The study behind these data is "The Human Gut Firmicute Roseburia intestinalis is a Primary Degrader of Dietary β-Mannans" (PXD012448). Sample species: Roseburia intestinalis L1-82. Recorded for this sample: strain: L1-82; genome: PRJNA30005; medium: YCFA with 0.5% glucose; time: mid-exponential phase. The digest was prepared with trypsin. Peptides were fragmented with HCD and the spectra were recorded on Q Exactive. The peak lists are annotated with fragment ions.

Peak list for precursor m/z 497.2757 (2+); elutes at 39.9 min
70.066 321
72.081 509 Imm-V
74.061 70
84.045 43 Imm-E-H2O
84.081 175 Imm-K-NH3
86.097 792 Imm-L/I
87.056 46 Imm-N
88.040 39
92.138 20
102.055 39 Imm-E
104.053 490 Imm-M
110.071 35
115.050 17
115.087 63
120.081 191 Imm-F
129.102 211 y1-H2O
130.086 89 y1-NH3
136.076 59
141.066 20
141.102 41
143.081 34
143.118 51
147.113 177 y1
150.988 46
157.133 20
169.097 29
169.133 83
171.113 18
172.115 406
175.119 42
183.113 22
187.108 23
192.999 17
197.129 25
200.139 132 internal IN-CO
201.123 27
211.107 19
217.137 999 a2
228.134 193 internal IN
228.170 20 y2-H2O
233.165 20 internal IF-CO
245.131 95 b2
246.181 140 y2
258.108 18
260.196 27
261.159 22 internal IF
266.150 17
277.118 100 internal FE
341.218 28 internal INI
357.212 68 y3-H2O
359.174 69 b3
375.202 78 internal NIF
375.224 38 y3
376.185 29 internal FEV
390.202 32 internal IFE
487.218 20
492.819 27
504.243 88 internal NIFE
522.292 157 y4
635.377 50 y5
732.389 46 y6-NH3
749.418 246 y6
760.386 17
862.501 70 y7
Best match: MINIFEVK
Confidence: 0.99
Modifications: none
Molecular formula: C46H76N10O12S
Mass error: +0.4 ppm
Cleavages seen: 7 of 7
Source protein: UPF0210 protein RIL182_03085 (RIL182_03085, C7GEX7)
Location: 1-8
Neutral mass: 992.537 Da
Residues the ladder does not order: none